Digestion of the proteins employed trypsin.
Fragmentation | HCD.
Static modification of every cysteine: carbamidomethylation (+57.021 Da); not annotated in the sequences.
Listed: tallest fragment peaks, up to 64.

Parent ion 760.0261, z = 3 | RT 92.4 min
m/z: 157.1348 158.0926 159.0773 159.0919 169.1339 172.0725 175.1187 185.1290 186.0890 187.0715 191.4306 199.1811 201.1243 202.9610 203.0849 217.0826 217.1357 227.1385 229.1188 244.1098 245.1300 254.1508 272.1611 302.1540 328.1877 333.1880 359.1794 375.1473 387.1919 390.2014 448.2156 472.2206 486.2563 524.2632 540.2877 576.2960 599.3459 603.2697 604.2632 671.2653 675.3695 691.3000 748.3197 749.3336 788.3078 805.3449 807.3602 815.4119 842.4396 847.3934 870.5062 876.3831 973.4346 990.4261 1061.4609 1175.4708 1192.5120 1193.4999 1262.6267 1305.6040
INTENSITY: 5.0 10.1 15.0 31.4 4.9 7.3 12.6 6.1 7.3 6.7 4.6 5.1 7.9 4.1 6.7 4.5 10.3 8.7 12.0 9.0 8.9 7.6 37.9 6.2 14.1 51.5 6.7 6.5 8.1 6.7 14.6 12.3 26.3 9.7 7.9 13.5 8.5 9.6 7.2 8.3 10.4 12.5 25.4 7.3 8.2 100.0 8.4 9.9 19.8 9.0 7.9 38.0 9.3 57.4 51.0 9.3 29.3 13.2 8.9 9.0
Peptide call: SAIVDIWGMLMANAGGNEDGTR
ID confidence: confident
Monoisotopic mass: 2277.0518 Da
Share of listed intensity explained: 77%
Bonds covered: 15 of 21
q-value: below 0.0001
Observed mass: 2277.056 Da
Marked peaks: 175.1187 (y1 +R), 333.1880 (y3 +GT), 448.2156 (y4 +D), 691.3000 (y6 +NE), 748.3197 (y7 +G), 805.3449 (y8 +G), 876.3831 (y9 +A), 990.4261 (y10 +N), 1061.4609 (y11 +A), 1192.5120 (y12 +M), 159.0773 (b2 +SA), 272.1611 (b3 +I), 486.2563 (b5 +VD), 599.3459 (b6 +I), 842.4396 (b8 +WG), 158.0926 (y1-NH3), 788.3078 (y8-NH3), 1175.4708 (y12-NH3), 254.1508 (b3-H2O), 157.1348 (int(AI-CO)), 172.0725 (int(GN)), 185.1290 (int(AI)), 186.0890 (int(AN)), 201.1243 (int(DI-CO)), 203.0849 (int(MA)), 217.1357 (int(ML-CO)), 229.1188 (int(DI)), 244.1098 (int(WG)), 245.1300 (int(ML)), 302.1540 (int(GML)), 328.1877 (int(IVD)), 375.1473 (int(WGM)), 472.2206 (int(DIWG)), 159.0919 (Imm-W)